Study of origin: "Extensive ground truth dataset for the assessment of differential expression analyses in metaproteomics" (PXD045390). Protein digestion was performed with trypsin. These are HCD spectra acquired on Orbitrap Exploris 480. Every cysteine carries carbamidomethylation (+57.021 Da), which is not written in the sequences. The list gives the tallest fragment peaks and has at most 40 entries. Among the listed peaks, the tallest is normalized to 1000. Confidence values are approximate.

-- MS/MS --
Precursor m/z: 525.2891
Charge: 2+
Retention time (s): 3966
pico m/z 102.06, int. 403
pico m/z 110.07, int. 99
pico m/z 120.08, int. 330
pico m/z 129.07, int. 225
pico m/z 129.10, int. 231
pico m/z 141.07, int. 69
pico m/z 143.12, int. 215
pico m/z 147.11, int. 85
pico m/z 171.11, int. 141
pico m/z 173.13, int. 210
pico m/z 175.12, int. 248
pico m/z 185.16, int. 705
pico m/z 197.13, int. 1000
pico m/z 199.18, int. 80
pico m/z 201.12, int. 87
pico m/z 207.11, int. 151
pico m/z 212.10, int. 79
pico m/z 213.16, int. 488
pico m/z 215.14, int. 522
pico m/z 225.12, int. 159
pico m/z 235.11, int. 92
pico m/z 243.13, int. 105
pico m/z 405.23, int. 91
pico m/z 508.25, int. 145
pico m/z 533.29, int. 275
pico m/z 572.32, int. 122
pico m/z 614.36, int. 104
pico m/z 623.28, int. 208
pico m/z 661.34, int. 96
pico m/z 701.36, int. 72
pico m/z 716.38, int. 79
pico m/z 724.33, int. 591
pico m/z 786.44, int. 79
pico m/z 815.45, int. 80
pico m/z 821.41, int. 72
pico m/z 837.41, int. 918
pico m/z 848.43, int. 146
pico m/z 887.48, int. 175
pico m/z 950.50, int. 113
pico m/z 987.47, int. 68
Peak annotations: 175.12 is y1 | 185.16 is a2 | 213.16 is b2 | 508.25 is y4 | 623.28 is y5 | 724.33 is y6 | 837.41 is y7 | 950.50 is y8
Proposed sequence: VLLTDTTMR (prob. 0.98)
Formula: C44H80N12O15S; Precursor mass error: +4.7 ppm; Share of listed intensity explained: 37%; Cleavages seen: 6 of 8; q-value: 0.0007; Neutral mass: 1048.564 Da; Stretches of unproven order: T6-M8